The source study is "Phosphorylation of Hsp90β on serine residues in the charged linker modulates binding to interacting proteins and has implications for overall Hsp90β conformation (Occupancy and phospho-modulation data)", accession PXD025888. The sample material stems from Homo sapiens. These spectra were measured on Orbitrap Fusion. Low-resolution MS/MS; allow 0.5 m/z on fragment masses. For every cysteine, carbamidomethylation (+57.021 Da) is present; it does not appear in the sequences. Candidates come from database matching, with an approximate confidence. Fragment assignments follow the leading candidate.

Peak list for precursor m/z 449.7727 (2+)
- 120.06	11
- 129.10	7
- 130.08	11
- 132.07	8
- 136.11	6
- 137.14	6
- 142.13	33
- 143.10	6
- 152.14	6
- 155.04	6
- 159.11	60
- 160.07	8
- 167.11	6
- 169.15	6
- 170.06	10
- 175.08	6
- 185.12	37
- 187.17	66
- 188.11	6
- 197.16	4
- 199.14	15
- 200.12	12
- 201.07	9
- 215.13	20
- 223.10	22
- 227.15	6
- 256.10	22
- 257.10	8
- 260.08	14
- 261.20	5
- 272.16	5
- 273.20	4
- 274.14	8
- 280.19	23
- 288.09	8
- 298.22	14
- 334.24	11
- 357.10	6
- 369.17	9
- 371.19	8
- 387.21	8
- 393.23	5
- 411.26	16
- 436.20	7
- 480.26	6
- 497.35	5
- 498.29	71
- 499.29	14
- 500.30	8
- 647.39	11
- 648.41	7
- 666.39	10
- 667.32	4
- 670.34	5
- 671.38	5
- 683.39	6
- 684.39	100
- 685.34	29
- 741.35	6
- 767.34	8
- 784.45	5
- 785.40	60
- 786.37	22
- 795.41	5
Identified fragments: {"185.12": "y1", "298.22": "y2", "411.26": "y3", "498.29": "y4", "684.39": "y5", "785.40": "y6", "215.13": "b2", "167.11": "y1-H2O", "280.19": "y2-H2O", "480.26": "y4-H2O", "666.39": "y5-H2O", "197.16": "b2-H2O", "187.17": "a2", "159.11": "W immonium", "499.29": "y4 13C", "685.34": "y5 13C", "786.37": "y6 13C"}
Rank 1: ITWSIIR[Label:13C(6)15N(4)] [confident, 99%]
Modifications: a heavy SILAC label on R7
Theoretical neutral mass: 897.5312 Da
Matched intensity: 58%
Bonds covered: 6 of 6
From protein: V-type proton ATPase catalytic subunit A (ATP6V1A, P38606)
Species: Homo sapiens
Order not shown by the fragments: none